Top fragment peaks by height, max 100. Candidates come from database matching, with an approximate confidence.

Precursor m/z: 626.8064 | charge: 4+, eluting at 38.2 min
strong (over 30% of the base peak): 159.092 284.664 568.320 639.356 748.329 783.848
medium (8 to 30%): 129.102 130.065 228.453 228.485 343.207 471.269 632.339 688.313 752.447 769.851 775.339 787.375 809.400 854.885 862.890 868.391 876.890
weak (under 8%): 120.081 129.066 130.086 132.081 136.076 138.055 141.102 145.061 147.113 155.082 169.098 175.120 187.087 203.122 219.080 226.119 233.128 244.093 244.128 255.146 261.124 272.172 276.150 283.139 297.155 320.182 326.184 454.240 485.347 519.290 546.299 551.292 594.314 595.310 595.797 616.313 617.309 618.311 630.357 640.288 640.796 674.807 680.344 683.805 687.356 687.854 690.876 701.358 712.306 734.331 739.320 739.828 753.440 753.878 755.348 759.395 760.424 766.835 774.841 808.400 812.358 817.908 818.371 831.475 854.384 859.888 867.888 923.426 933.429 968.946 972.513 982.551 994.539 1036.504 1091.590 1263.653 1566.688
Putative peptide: GSQSSHQRPGEQSEAWLAPQAPR (near certain)
Theoretical neutral mass: 2503.1952 Da; Error: +0.5 ppm; Observed mass: 2503.196 Da
Fragment ions:
  141.102 int(AP-CO)
  145.061 b2
  155.082 int(PG)
  159.092 imm W
  169.098 int(AP)
  175.120 y1
  226.119 int(PQ)
  255.146 y2-NH3
  272.172 y2
  276.150 y5-NH3++
  284.664 y5++
  297.155 int(APQ)
  320.182 y6++
  326.184 y3-NH3
  343.207 y3
  454.240 y4-NH3
  471.269 y4
  551.292 y5-NH3
  568.320 y5
  639.356 y6
  640.288 b12++
  674.807 b13-H2O++
  683.805 b13++
  712.306 b7
  739.320 b14-H2O++
  739.828 b14-NH3++
  748.329 b14++
  752.447 y7
  774.841 b15-H2O++
  775.339 b15-NH3++
  783.848 b15++
  787.375 y21+++
  867.888 b16-H2O++
  868.391 b8
  876.890 b16++
  933.429 b17++
  968.946 b18++
  1566.688 b15

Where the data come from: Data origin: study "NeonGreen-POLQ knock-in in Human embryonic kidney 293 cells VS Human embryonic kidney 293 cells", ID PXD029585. Taxon: Homo sapiens. Sample details: strain: HEK-293T; material: nuclear extract; extract: mNeonGreen-Trap immunoprecipitation. Proteolysis: trypsin. Acquisition: HCD on Orbitrap Exploris 480.